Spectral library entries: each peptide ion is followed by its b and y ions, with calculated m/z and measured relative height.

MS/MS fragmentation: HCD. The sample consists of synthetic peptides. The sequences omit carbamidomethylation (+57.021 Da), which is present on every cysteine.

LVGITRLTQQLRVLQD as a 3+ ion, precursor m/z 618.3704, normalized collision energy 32
-----
134.045 (3%) "y1"
213.160 (10%) "b2"
262.103 (1%) "y2"
270.181 (3%) "b3"
690.428 (2%) "b12(2+)"
735.923 (10%) "y12(2+)"
739.962 (1%) "b13(2+)"
792.465 (3%) "y13(2+)"
796.504 (3%) "b14(2+)"
820.976 (100%) "y14(2+)"
860.533 (3%) "b15(2+)"
870.510 (15%) "y15(2+)"
871.500 (7%) "y7"
-----

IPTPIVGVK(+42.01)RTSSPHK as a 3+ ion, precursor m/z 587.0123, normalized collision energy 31
-----
147.113 (10%) "y1"
211.144 (12%) "b2"
312.192 (7%) "b3"
381.224 (4%) "y3"
468.257 (1%) "y4"
555.289 (2%) "y5"
569.820 (13%) "y10(2+)"
619.354 (24%) "y11(2+)"
675.896 (8%) "y12(2+)"
724.423 (100%) "y13(2+)"
774.946 (28%) "y14(2+)"
823.473 (19%) "y15(2+)"
1138.633 (5%) "y10"
-----

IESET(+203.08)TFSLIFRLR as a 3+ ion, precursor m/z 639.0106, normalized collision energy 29
-----
175.119 (13%) "y1"
243.134 (39%) "b2"
288.203 (3%) "y2"
330.166 (5%) "b3"
459.209 (1%) "b4"
526.324 (4%) "y8(2+)"
576.848 (9%) "y9(2+)"
728.912 (9%) "y10(2+)"
793.433 (5%) "y11(2+)"
836.949 (100%) "y12(2+)"
901.470 (20%) "y13(2+)"
904.573 (3%) "y7"
1051.641 (1%) "y8"
-----